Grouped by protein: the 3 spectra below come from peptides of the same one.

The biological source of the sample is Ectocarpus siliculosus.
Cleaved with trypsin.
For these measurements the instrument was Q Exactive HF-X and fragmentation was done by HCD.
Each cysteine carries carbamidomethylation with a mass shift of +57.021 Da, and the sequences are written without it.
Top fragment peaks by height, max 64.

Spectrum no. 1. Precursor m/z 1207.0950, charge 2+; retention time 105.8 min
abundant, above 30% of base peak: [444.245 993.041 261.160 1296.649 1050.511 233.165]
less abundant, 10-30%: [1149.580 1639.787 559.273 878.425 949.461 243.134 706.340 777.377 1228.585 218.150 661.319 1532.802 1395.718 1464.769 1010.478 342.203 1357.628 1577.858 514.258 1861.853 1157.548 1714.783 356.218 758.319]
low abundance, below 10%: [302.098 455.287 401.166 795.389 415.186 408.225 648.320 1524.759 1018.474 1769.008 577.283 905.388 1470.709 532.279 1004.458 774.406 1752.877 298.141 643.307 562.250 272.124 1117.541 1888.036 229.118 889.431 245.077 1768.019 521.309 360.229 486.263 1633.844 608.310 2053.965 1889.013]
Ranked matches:
* FLVGDEIDEVFVTATAFDPEAK	99%
Peaks accounted for: 218.150 y2, 229.118 ID internal, 233.165 a2, 243.134 EI internal, 245.077 DE internal, 261.160 b2, 272.124 VGD internal, 298.141 PEA internal, 302.098 GDE internal, 360.229 b3, 401.166 VGDE internal, 415.186 GDEI internal, 444.245 y4, 532.279 b5, 559.273 y5, 643.307 b6-H2O, 661.319 b6, 706.340 y6, 774.406 b7, 777.377 y7, 878.425 y8, 889.431 b8, 949.461 y9, 1018.474 b9, 1050.511 y10, 1117.541 b10, 1149.580 y11, 1296.649 y12, 1395.718 y13, 1524.759 y14, 1639.787 y15, 1752.877 y16, 2053.965 y19

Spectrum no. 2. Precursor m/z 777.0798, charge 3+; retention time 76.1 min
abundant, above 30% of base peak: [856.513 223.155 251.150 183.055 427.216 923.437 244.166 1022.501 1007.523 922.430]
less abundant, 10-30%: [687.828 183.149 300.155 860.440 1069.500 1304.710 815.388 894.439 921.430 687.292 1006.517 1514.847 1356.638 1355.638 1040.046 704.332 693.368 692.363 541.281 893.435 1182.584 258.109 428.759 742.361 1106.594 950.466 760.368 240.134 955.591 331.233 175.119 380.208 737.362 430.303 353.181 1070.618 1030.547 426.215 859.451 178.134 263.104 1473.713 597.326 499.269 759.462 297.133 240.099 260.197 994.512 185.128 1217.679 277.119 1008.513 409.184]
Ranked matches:
* HIFCEKPISFDVPTIDVALK	99%
Peaks accounted for: 223.155 a2, 251.150 b2, 260.197 y2, 263.104 FD internal, 331.233 y3, 380.208 b3-H2O, 427.216 PTID internal, 428.759 y8 2+, 430.303 y4, 597.326 PTIDVA internal, 687.292 b5, 687.828 b11 2+, 737.362 b12 2+, 759.462 y7, 815.388 b6, 856.513 y8, 894.439 b7-H2O, 950.466 b16 2+, 955.591 y9, 1007.523 b8-H2O, 1040.046 y18 2+, 1070.618 y10, 1217.679 y11, 1304.710 y12, 1356.638 b11-H2O, 1473.713 b12, 1514.847 y14
Likely also present: ALDFVLSNPGYIDK (2+, m/z 776.41): 185.128 b2, 300.155 b3, 692.363 y6, 893.435 y8, 1006.517 y9

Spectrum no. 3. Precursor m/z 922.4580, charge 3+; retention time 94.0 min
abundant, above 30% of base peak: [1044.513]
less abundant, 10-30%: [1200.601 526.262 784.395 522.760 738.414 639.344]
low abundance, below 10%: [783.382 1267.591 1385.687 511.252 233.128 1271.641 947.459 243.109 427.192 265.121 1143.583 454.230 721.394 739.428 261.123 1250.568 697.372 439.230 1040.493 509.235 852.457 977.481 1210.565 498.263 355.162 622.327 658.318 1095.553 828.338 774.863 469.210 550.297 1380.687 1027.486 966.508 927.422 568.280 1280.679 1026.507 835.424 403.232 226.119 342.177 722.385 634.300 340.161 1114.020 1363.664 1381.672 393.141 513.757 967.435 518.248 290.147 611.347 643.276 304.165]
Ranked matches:
* SPQNVLVNNEDGLNAGVPYSFFLDR	99%
Peaks accounted for: 226.119 PQ internal, 233.128 PY-CO internal, 243.109 QN internal, 261.123 PY internal, 290.147 y2, 340.161 PQN internal, 342.177 QNV internal, 403.232 y3, 427.192 b4, 439.230 PQNV internal, 498.263 a5, 509.235 b5-NH3, 513.757 y8-H2O 2+, 522.760 y8 2+, 526.262 b5, 550.297 y4, 611.347 a6, 622.327 b6-NH3, 639.344 b6, 697.372 y5, 721.394 b7-NH3, 738.414 b7, 784.395 y6, 835.424 b8-NH3, 852.457 b8, 947.459 y7, 966.508 b9, 1026.507 y8-H2O, 1027.486 y8-NH3, 1044.513 y8, 1095.553 b10, 1143.583 y9, 1200.601 y10, 1210.565 b11, 1250.568 b12-NH3, 1267.591 b12, 1271.641 y11, 1363.664 b13-NH3, 1380.687 b13, 1385.687 y12

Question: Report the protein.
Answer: Inositol 2-dehydrogenase (Esi_0249_0030, D7FTB5).

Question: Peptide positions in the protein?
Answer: HIFCEKPISFDVPTIDVALK (140-159), FLVGDEIDEVFVTATAFDPEAK (233-254), SPQNVLVNNEDGLNAGVPYSFFLDR (305-329).

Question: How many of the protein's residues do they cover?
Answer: The sequence coverage is 67 of 391 residues, equal to 17%.